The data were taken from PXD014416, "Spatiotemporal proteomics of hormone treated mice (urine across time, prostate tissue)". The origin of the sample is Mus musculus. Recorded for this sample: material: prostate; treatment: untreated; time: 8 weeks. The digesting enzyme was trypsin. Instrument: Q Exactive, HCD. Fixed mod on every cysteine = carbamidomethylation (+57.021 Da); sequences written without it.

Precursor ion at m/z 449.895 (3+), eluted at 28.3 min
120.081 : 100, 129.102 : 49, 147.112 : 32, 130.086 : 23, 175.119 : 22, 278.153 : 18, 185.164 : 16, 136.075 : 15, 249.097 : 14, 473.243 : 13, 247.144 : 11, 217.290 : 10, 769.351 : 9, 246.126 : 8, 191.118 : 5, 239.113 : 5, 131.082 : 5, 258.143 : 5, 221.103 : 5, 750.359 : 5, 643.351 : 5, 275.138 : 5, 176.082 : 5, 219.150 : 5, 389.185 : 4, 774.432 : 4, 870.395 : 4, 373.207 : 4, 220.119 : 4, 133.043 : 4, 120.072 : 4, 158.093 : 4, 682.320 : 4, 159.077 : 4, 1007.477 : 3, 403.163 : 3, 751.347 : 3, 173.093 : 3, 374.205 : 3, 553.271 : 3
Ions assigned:
120.08,imm F
129.10,y1-H2O
147.11,y1
130.09,y1-NH3
278.15,y2
185.16,a2
769.35,y6
239.11,int HT
221.10,int HT-H2O
389.19,y3-H2O
870.40,y7
682.32,y5
751.35,y6-H2O
Candidates, best first:
1. IVQHTSFQEMK	0.99
Calculated monoisotopic mass: 1346.6653 Da
Matched intensity: 61%
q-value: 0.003
Organism: Mus musculus
Neutral mass: 1346.663 Da